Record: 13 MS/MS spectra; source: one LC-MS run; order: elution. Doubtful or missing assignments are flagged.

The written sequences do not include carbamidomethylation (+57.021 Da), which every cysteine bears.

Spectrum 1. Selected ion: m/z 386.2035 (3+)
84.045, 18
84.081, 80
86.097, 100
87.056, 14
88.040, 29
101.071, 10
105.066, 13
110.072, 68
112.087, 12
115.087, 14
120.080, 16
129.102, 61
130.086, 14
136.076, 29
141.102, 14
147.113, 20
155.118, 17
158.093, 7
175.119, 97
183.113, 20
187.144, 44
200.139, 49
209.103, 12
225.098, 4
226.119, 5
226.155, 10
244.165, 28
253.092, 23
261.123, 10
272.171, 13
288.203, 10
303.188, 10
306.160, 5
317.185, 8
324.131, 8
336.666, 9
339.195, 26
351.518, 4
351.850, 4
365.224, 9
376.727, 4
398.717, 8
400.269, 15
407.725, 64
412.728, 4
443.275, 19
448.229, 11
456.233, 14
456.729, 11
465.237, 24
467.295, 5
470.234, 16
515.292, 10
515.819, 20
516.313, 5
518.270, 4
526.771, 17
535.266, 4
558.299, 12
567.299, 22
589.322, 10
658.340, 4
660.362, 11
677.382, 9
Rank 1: NIDHAAFGRR
Assignment confidence: 0.70
Alternative assignments: anything else, 0.30
Peaks accounted for:
84.045, 18 unassigned
84.081, 80 unassigned
86.097, 100 Imm-L/I
87.056, 14 a1+
88.040, 29 Imm-D
101.071, 10 unassigned
105.066, 13 unassigned
110.072, 68 Imm-H
112.087, 12 Imm-R-NH3
115.087, 14 unassigned
120.080, 16 Imm-F
129.102, 61 unassigned
130.086, 14 unassigned
136.076, 29 unassigned
141.102, 14 unassigned
147.113, 20 unassigned
155.118, 17 unassigned
158.093, 7 y1-NH3+
175.119, 97 y1+
183.113, 20 unassigned
187.144, 44 unassigned
200.139, 49 a2+
209.103, 12 HA internal
225.098, 4 DH-CO internal
226.119, 5 unassigned
226.155, 10 unassigned
244.165, 28 unassigned
253.092, 23 DH internal
261.123, 10 unassigned
272.171, 13 unassigned
288.203, 10 unassigned
303.188, 10 unassigned
306.160, 5 unassigned
317.185, 8 unassigned
324.131, 8 DHA internal
336.666, 9 unassigned
339.195, 26 y6++
351.518, 4 unassigned
351.850, 4 unassigned
365.224, 9 unassigned
376.727, 4 unassigned
398.717, 8 unassigned
400.269, 15 unassigned
407.725, 64 y7++
412.728, 4 unassigned
443.275, 19 unassigned
448.229, 11 unassigned
456.233, 14 y8-H2O++
456.729, 11 y8-NH3++
465.237, 24 y8++
467.295, 5 unassigned
470.234, 16 unassigned
515.292, 10 unassigned
515.819, 20 unassigned
516.313, 5 unassigned
518.270, 4 unassigned
526.771, 17 unassigned
535.266, 4 unassigned
558.299, 12 unassigned
567.299, 22 unassigned
589.322, 10 y5-NH3+
658.340, 4 unassigned
660.362, 11 y6-NH3+
677.382, 9 y6+

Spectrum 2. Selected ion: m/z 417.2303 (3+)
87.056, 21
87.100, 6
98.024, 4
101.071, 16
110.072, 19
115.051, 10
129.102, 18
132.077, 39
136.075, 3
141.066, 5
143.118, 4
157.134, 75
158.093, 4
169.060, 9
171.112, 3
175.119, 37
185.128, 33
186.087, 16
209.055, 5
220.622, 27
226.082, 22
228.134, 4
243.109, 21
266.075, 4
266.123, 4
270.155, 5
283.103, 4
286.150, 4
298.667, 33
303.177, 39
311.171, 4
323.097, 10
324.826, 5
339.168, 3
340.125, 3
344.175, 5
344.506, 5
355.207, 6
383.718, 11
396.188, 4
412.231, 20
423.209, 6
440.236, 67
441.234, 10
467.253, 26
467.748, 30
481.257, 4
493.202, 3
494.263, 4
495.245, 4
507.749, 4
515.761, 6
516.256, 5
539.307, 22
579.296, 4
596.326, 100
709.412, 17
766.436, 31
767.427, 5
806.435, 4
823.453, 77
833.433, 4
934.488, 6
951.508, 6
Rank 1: no confident match

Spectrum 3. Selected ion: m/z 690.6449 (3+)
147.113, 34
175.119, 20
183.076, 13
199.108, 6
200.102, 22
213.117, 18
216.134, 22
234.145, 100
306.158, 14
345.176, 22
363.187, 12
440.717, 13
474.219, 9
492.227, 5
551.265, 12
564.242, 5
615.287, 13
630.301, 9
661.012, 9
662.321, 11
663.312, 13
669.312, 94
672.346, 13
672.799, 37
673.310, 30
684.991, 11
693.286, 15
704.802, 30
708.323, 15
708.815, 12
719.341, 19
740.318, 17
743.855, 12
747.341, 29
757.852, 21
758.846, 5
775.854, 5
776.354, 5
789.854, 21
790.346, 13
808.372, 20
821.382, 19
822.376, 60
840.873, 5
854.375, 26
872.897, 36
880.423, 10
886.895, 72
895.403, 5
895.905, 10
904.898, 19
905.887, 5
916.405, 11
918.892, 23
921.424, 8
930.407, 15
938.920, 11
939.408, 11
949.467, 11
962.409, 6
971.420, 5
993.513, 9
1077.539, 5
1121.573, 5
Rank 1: AQFERDM(+15.99)AGRDDAVEESK
Assignment confidence: 0.90
Modified residues: oxidation on M7 | Molecular formula: C83H132N26O34S | Intensity explained: 43% | Protein's organism: Dreissena polymorpha
Peaks accounted for:
147.113, 34 y1+
175.119, 20 unassigned
183.076, 13 b2-NH3+
199.108, 6 unassigned
200.102, 22 b2+
213.117, 18 unassigned
216.134, 22 y2-H2O+
234.145, 100 y2+
306.158, 14 unassigned
345.176, 22 y3-H2O+
363.187, 12 y3+
440.717, 13 unassigned
474.219, 9 y4-H2O+
492.227, 5 y4+
551.265, 12 unassigned
564.242, 5 unassigned
615.287, 13 b5-NH3+
630.301, 9 unassigned
661.012, 9 unassigned
662.321, 11 unassigned
663.312, 13 unassigned
669.312, 94 parent-CH4SO+++
672.346, 13 unassigned
672.799, 37 unassigned
673.310, 30 unassigned
684.991, 11 unassigned
693.286, 15 unassigned
704.802, 30 b12++
708.323, 15 unassigned
708.815, 12 unassigned
719.341, 19 a6+
740.318, 17 b13++
743.855, 12 unassigned
747.341, 29 b6+
757.852, 21 unassigned
758.846, 5 unassigned
775.854, 5 unassigned
776.354, 5 unassigned
789.854, 21 b14++
790.346, 13 unassigned
808.372, 20 unassigned
821.382, 19 unassigned
822.376, 60 unassigned
840.873, 5 unassigned
854.375, 26 b15++
872.897, 36 unassigned
880.423, 10 unassigned
886.895, 72 unassigned
895.403, 5 unassigned
895.905, 10 unassigned
904.898, 19 unassigned
905.887, 5 unassigned
916.405, 11 unassigned
918.892, 23 b16++
921.424, 8 unassigned
930.407, 15 unassigned
938.920, 11 unassigned
939.408, 11 unassigned
949.467, 11 unassigned
962.409, 6 b17++
971.420, 5 unassigned
993.513, 9 unassigned
1077.539, 5 unassigned
1121.573, 5 unassigned

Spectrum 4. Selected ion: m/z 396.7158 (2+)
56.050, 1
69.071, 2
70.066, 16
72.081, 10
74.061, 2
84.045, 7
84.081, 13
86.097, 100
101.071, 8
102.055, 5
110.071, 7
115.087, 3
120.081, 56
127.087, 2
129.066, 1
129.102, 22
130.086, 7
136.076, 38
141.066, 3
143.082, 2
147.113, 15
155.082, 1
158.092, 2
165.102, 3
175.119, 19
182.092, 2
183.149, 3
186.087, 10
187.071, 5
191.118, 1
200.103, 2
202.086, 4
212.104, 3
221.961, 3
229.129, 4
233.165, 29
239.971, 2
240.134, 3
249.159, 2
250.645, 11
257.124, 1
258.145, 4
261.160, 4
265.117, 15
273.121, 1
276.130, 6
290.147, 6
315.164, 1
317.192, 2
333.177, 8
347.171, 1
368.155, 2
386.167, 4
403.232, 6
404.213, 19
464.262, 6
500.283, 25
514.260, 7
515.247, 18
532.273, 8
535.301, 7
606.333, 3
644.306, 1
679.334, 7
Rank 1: LFQAGEK
Assignment confidence: 0.90
Modified residues: none | Molecular formula: C36H57N9O11 | Intensity explained: 60% | Protein's organism: Dreissena polymorpha
Peaks accounted for:
56.050, 1 unassigned
69.071, 2 unassigned
70.066, 16 unassigned
72.081, 10 unassigned
74.061, 2 unassigned
84.045, 7 Imm-E-H2O
84.081, 13 Imm-K-NH3
86.097, 100 Imm-L/I
101.071, 8 Imm-Q
102.055, 5 Imm-E
110.071, 7 unassigned
115.087, 3 unassigned
120.081, 56 Imm-F
127.087, 2 unassigned
129.066, 1 AG internal
129.102, 22 y1-H2O+
130.086, 7 y1-NH3+
136.076, 38 unassigned
141.066, 3 unassigned
143.082, 2 unassigned
147.113, 15 y1+
155.082, 1 unassigned
158.092, 2 unassigned
165.102, 3 unassigned
175.119, 19 unassigned
182.092, 2 unassigned
183.149, 3 unassigned
186.087, 10 unassigned
187.071, 5 GE internal
191.118, 1 unassigned
200.103, 2 QA internal
202.086, 4 unassigned
212.104, 3 unassigned
221.961, 3 unassigned
229.129, 4 unassigned
233.165, 29 a2+
239.971, 2 unassigned
240.134, 3 unassigned
249.159, 2 unassigned
250.645, 11 unassigned
257.124, 1 unassigned
258.145, 4 y2-H2O+
261.160, 4 b2+
265.117, 15 unassigned
273.121, 1 unassigned
276.130, 6 unassigned
290.147, 6 unassigned
315.164, 1 y3-H2O+
317.192, 2 unassigned
333.177, 8 y3+
347.171, 1 FQA internal
368.155, 2 unassigned
386.167, 4 QAGE internal
403.232, 6 unassigned
404.213, 19 y4+
464.262, 6 unassigned
500.283, 25 unassigned
514.260, 7 y5-H2O+
515.247, 18 y5-NH3+
532.273, 8 y5+
535.301, 7 unassigned
606.333, 3 unassigned
644.306, 1 unassigned
679.334, 7 y6+
Looks chimeric with: GGAAAFAAR/2 at m/z 396.21, with y1+ at 175.12; b3+ at 186.09; b4+ at 257.12; y3+ at 317.19; y4+ at 464.26; y5+ at 535.30; y6+ at 606.33

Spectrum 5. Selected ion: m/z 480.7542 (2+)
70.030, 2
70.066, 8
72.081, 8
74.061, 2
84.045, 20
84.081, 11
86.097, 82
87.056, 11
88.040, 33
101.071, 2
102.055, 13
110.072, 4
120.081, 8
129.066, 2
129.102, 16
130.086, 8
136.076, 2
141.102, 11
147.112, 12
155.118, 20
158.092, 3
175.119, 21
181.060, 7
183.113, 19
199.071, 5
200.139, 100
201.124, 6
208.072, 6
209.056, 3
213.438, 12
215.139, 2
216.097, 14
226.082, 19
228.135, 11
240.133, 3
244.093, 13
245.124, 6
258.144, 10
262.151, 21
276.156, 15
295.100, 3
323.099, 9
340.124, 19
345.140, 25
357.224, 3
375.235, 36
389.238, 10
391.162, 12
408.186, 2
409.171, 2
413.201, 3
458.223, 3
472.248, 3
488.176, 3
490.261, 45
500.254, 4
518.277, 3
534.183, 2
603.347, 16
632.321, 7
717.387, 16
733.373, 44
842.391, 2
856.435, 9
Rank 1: NITNEIEK
Assignment confidence: 0.95
Modified residues: none | Molecular formula: C40H69N11O16 | Intensity explained: 48% | Protein's organism: Dreissena polymorpha
Peaks accounted for:
70.030, 2 unassigned
70.066, 8 unassigned
72.081, 8 unassigned
74.061, 2 Imm-T
84.045, 20 Imm-E-H2O
84.081, 11 Imm-K-NH3
86.097, 82 Imm-L/I
87.056, 11 a1+
88.040, 33 unassigned
101.071, 2 unassigned
102.055, 13 Imm-E
110.072, 4 unassigned
120.081, 8 unassigned
129.066, 2 unassigned
129.102, 16 y1-H2O+
130.086, 8 y1-NH3+
136.076, 2 unassigned
141.102, 11 unassigned
147.112, 12 y1+
155.118, 20 unassigned
158.092, 3 unassigned
175.119, 21 unassigned
181.060, 7 unassigned
183.113, 19 unassigned
199.071, 5 unassigned
200.139, 100 a2+
201.124, 6 unassigned
208.072, 6 unassigned
209.056, 3 unassigned
213.438, 12 unassigned
215.139, 2 unassigned
216.097, 14 unassigned
226.082, 19 unassigned
228.135, 11 b2+
240.133, 3 unassigned
244.093, 13 unassigned
245.124, 6 unassigned
258.144, 10 y2-H2O+
262.151, 21 unassigned
276.156, 15 y2+
295.100, 3 unassigned
323.099, 9 unassigned
340.124, 19 unassigned
345.140, 25 TNE internal
357.224, 3 unassigned
375.235, 36 unassigned
389.238, 10 y3+
391.162, 12 unassigned
408.186, 2 unassigned
409.171, 2 unassigned
413.201, 3 unassigned
458.223, 3 ITNE internal
472.248, 3 parent-NH3++
488.176, 3 unassigned
490.261, 45 unassigned
500.254, 4 unassigned
518.277, 3 y4+
534.183, 2 unassigned
603.347, 16 unassigned
632.321, 7 y5+
717.387, 16 unassigned
733.373, 44 y6+
842.391, 2 unassigned
856.435, 9 unassigned

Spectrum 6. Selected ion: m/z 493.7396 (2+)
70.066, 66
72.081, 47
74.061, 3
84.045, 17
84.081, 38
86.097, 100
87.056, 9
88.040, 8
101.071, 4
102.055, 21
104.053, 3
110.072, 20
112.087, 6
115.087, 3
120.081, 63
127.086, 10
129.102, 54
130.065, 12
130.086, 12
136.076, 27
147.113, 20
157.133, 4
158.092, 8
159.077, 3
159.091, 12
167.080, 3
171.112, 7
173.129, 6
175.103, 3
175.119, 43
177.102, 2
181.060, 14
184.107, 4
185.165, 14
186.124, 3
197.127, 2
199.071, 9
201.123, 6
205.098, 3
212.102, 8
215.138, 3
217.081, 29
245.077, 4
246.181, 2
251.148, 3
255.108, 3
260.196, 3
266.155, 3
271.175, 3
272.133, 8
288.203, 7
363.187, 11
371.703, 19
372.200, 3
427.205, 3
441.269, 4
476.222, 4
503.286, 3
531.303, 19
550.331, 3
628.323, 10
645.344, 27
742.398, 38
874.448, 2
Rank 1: DEPNGWIR
Assignment confidence: 0.75
Alternative assignments: anything else, 0.25
Peaks accounted for:
70.066, 66 Imm-P
72.081, 47 unassigned
74.061, 3 unassigned
84.045, 17 Imm-E-H2O
84.081, 38 unassigned
86.097, 100 Imm-L/I
87.056, 9 Imm-N
88.040, 8 a1+
101.071, 4 unassigned
102.055, 21 Imm-E
104.053, 3 unassigned
110.072, 20 unassigned
112.087, 6 Imm-R-NH3
115.087, 3 unassigned
120.081, 63 unassigned
127.086, 10 unassigned
129.102, 54 unassigned
130.065, 12 unassigned
130.086, 12 unassigned
136.076, 27 unassigned
147.113, 20 unassigned
157.133, 4 unassigned
158.092, 8 y1-NH3+
159.077, 3 unassigned
159.091, 12 Imm-W
167.080, 3 unassigned
171.112, 7 unassigned
173.129, 6 unassigned
175.103, 3 unassigned
175.119, 43 y1+
177.102, 2 unassigned
181.060, 14 unassigned
184.107, 4 PN-CO internal
185.165, 14 unassigned
186.124, 3 unassigned
197.127, 2 unassigned
199.071, 9 unassigned
201.123, 6 unassigned
205.098, 3 unassigned
212.102, 8 PN internal
215.138, 3 unassigned
217.081, 29 a2+
245.077, 4 b2+
246.181, 2 unassigned
251.148, 3 unassigned
255.108, 3 unassigned
260.196, 3 unassigned
266.155, 3 y4++
271.175, 3 y2-NH3+
272.133, 8 unassigned
288.203, 7 y2+
363.187, 11 y6-NH3++
371.703, 19 y6++
372.200, 3 unassigned
427.205, 3 unassigned
441.269, 4 unassigned
476.222, 4 unassigned
503.286, 3 unassigned
531.303, 19 y4+
550.331, 3 unassigned
628.323, 10 y5-NH3+
645.344, 27 y5+
742.398, 38 y6+
874.448, 2 unassigned

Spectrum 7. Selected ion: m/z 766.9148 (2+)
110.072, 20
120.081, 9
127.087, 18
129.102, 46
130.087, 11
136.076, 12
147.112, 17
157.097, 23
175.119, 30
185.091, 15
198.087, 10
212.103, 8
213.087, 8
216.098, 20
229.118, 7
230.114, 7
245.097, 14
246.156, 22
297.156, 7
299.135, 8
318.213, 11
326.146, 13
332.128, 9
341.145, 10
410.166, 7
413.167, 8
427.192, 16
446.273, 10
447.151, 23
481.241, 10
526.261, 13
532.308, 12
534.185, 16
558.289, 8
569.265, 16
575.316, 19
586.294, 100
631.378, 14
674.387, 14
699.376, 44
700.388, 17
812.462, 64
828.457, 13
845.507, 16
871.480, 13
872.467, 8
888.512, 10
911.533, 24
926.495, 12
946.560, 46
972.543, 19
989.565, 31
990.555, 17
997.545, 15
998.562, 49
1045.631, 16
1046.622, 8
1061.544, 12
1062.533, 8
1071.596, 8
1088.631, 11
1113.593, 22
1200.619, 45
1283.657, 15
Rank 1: not identified
Several fragments fit a peptide of similar m/z: SPM(+15.99)SDSVLLPNEAR/2 at m/z 766.38, with y1+ at 175.12; b2+ at 185.09; y2+ at 246.16; b3+ at 332.13; b5+ at 534.19; y5+ at 586.29; y6+ at 699.38; y7+ at 812.46; y8+ at 911.53; y9+ at 998.56; y10+ at 1113.59; y11+ at 1200.62

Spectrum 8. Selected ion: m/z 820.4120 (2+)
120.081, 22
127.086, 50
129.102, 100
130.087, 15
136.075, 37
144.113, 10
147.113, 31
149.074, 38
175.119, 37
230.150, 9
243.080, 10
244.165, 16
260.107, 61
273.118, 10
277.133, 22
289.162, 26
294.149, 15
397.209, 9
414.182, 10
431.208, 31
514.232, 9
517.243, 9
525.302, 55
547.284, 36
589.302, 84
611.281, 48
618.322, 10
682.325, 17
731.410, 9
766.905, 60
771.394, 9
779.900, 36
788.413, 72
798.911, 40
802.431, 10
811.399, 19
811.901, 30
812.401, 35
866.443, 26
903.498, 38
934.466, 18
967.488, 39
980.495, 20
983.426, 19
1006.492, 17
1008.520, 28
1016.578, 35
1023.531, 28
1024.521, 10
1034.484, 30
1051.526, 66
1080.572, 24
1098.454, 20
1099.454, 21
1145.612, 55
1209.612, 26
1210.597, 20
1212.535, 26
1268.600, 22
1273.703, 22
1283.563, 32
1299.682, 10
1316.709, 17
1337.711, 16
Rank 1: KKTELQQSHEHM(+15.99)K
Assignment confidence: 0.30
Alternative assignments: ILDDSRRTHNHM(+15.99)K via the M+1 peak, 0.20; anything else, 0.50
Peaks accounted for, assuming the first:
120.081, 22 unassigned
127.086, 50 unassigned
129.102, 100 y1-H2O+
130.087, 15 y1-NH3+
136.075, 37 unassigned
144.113, 10 unassigned
147.113, 31 y1+
149.074, 38 unassigned
175.119, 37 unassigned
230.150, 9 y2-CH4SO+
243.080, 10 unassigned
244.165, 16 unassigned
260.107, 61 unassigned
273.118, 10 unassigned
277.133, 22 unassigned
289.162, 26 unassigned
294.149, 15 y2+
397.209, 9 unassigned
414.182, 10 y3-NH3+
431.208, 31 y3+
514.232, 9 unassigned
517.243, 9 unassigned
525.302, 55 unassigned
547.284, 36 unassigned
589.302, 84 unassigned
611.281, 48 unassigned
618.322, 10 unassigned
682.325, 17 unassigned
731.410, 9 unassigned
766.905, 60 unassigned
771.394, 9 unassigned
779.900, 36 unassigned
788.413, 72 parent-CH4SO++
798.911, 40 unassigned
802.431, 10 unassigned
811.399, 19 parent-H2O++
811.901, 30 parent-NH3++
812.401, 35 parent-NH3++ isotope
866.443, 26 unassigned
903.498, 38 unassigned
934.466, 18 unassigned
967.488, 39 unassigned
980.495, 20 unassigned
983.426, 19 unassigned
1006.492, 17 unassigned
1008.520, 28 unassigned
1016.578, 35 unassigned
1023.531, 28 unassigned
1024.521, 10 unassigned
1034.484, 30 unassigned
1051.526, 66 unassigned
1080.572, 24 b9+
1098.454, 20 unassigned
1099.454, 21 unassigned
1145.612, 55 unassigned
1209.612, 26 b10+
1210.597, 20 unassigned
1212.535, 26 unassigned
1268.600, 22 unassigned
1273.703, 22 unassigned
1283.563, 32 unassigned
1299.682, 10 unassigned
1316.709, 17 unassigned
1337.711, 16 unassigned

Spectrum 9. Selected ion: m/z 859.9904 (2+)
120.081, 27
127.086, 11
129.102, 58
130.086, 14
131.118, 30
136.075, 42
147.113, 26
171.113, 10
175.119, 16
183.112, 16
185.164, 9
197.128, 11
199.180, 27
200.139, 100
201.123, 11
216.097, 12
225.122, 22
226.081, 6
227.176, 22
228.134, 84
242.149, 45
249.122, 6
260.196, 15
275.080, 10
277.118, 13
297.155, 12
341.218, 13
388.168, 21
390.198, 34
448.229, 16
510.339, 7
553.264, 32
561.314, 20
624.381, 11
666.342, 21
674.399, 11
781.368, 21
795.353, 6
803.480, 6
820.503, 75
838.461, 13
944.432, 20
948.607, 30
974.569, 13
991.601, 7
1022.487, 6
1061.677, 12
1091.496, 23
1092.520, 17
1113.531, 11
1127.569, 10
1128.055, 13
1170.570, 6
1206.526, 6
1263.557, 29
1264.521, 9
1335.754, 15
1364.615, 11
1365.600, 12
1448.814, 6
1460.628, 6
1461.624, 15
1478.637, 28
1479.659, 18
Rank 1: not identified
Several fragments fit a peptide of similar m/z: IQNTGDFYDLYGGEK/2 at m/z 860.40, with y1+ at 147.11; b2+ at 242.15; y4+ at 390.20; y5+ at 553.26; y6+ at 666.34; y7+ at 781.37; y8+ at 944.43; y10+ at 1206.53; y11+ at 1263.56; y13+ at 1478.64

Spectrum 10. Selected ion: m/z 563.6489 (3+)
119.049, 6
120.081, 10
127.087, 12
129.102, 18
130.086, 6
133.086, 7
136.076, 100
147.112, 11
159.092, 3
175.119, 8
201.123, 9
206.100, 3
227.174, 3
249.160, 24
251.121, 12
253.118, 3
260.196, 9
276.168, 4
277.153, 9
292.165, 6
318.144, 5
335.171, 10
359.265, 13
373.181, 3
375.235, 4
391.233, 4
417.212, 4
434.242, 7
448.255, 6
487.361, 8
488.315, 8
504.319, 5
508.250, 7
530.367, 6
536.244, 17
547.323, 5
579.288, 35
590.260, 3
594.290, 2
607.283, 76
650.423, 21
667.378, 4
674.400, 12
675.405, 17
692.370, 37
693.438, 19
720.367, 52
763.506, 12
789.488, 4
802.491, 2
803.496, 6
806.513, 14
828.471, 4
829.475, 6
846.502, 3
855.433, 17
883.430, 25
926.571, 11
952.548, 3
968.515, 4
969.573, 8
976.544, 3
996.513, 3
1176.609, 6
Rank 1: no reliable match

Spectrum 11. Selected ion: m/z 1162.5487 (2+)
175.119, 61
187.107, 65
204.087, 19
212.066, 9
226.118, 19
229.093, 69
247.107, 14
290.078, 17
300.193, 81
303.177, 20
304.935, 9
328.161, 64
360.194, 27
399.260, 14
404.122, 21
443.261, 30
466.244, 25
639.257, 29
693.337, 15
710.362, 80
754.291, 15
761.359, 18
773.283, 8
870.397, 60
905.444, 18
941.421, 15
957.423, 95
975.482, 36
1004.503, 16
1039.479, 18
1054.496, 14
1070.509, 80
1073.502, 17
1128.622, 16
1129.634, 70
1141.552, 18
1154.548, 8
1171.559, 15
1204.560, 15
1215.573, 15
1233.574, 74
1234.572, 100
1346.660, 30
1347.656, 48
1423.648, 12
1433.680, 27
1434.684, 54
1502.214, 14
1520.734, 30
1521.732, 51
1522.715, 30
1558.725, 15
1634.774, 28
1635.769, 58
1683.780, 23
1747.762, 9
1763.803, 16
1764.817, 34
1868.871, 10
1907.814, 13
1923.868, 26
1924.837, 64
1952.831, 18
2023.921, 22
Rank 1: none found

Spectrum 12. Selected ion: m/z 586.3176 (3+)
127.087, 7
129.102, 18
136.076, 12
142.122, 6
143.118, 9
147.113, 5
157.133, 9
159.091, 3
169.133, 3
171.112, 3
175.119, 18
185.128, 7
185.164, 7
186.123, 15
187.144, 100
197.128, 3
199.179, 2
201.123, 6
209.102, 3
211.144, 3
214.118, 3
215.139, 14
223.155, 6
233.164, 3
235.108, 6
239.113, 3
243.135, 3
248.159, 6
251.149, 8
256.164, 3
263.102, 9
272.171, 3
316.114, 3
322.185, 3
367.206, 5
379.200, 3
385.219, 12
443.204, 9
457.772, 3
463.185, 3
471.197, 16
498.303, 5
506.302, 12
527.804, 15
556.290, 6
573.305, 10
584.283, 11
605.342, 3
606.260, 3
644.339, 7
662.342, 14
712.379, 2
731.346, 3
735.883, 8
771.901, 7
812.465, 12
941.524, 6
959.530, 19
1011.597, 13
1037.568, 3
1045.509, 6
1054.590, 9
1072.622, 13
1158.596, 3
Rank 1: TIDFAHLFGSGILHTK
Assignment confidence: 0.99
Modified residues: none | Molecular formula: C82H125N21O22 | Intensity explained: 58% | Protein's organism: Dreissena polymorpha
Peaks accounted for:
127.087, 7 unassigned
129.102, 18 y1-H2O+
136.076, 12 unassigned
142.122, 6 unassigned
143.118, 9 GI-CO internal
147.113, 5 y1+
157.133, 9 unassigned
159.091, 3 unassigned
169.133, 3 unassigned
171.112, 3 GI internal
175.119, 18 unassigned
185.128, 7 unassigned
185.164, 7 unassigned
186.123, 15 unassigned
187.144, 100 a2+
197.128, 3 b2-H2O+
199.179, 2 unassigned
201.123, 6 unassigned
209.102, 3 AH internal
211.144, 3 unassigned
214.118, 3 unassigned
215.139, 14 b2+
223.155, 6 HL-CO internal
233.164, 3 unassigned
235.108, 6 DF-CO internal
239.113, 3 HT internal
243.135, 3 unassigned
248.159, 6 y2+
251.149, 8 HL internal
256.164, 3 unassigned
263.102, 9 DF internal
272.171, 3 unassigned
316.114, 3 unassigned
322.185, 3 AHL internal
367.206, 5 y3-H2O+
379.200, 3 unassigned
385.219, 12 y3+
443.204, 9 unassigned
457.772, 3 unassigned
463.185, 3 unassigned
471.197, 16 DFAH internal
498.303, 5 y4+
506.302, 12 unassigned
527.804, 15 y10-H2O++
556.290, 6 unassigned
573.305, 10 unassigned
584.283, 11 unassigned
605.342, 3 y11++
606.260, 3 unassigned
644.339, 7 unassigned
662.342, 14 unassigned
712.379, 2 unassigned
731.346, 3 unassigned
735.883, 8 unassigned
771.901, 7 y14++
812.465, 12 y8+
941.524, 6 y9-H2O+
959.530, 19 y9+
1011.597, 13 unassigned
1037.568, 3 unassigned
1045.509, 6 unassigned
1054.590, 9 y10-H2O+
1072.622, 13 y10+
1158.596, 3 unassigned

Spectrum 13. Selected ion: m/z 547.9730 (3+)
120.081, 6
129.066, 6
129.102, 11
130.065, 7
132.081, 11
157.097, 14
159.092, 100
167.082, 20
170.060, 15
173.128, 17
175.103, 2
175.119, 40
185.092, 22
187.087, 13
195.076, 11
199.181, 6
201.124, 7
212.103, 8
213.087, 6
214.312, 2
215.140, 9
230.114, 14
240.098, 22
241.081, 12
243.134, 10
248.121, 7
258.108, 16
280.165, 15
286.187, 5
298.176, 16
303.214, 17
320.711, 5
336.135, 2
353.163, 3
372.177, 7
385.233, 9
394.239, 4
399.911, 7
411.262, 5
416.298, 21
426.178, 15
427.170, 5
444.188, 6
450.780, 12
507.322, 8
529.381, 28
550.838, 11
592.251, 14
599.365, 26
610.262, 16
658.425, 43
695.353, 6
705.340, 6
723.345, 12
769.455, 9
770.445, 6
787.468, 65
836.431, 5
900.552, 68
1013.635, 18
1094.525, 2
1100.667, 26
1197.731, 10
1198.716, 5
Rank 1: GTM(+15.99)HVLSEEILKIR
Assignment confidence: 0.25
Alternative assignments: GTM(+15.99)HVSLEEILKIR, 0.05; anything else, 0.70
Peaks accounted for, assuming the first:
120.081, 6 unassigned
129.066, 6 unassigned
129.102, 11 unassigned
130.065, 7 unassigned
132.081, 11 unassigned
157.097, 14 unassigned
159.092, 100 unassigned
167.082, 20 unassigned
170.060, 15 unassigned
173.128, 17 unassigned
175.103, 2 unassigned
175.119, 40 y1+
185.092, 22 unassigned
187.087, 13 unassigned
195.076, 11 unassigned
199.181, 6 unassigned
201.124, 7 unassigned
212.103, 8 unassigned
213.087, 6 b4-H2O++
214.312, 2 unassigned
215.140, 9 unassigned
230.114, 14 unassigned
240.098, 22 unassigned
241.081, 12 unassigned
243.134, 10 unassigned
248.121, 7 unassigned
258.108, 16 unassigned
280.165, 15 unassigned
286.187, 5 unassigned
298.176, 16 unassigned
303.214, 17 unassigned
320.711, 5 unassigned
336.135, 2 unassigned
353.163, 3 unassigned
372.177, 7 EEI internal
385.233, 9 unassigned
394.239, 4 unassigned
399.911, 7 unassigned
411.262, 5 unassigned
416.298, 21 y3+
426.178, 15 unassigned
427.170, 5 unassigned
444.188, 6 unassigned
450.780, 12 y7++
507.322, 8 unassigned
529.381, 28 y4+
550.838, 11 y9++
592.251, 14 unassigned
599.365, 26 unassigned
610.262, 16 unassigned
658.425, 43 unassigned
695.353, 6 unassigned
705.340, 6 unassigned
723.345, 12 unassigned
769.455, 9 unassigned
770.445, 6 unassigned
787.468, 65 unassigned
836.431, 5 unassigned
900.552, 68 y7+
1013.635, 18 unassigned
1094.525, 2 unassigned
1100.667, 26 y9+
1197.731, 10 unassigned
1198.716, 5 unassigned

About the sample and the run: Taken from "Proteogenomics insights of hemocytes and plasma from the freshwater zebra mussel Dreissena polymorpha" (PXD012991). Taxon: Dreissena polymorpha. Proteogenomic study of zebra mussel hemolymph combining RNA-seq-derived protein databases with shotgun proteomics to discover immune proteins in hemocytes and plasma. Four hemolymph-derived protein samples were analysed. Enzymatic digestion was performed using trypsin. Instrument: Q Exactive.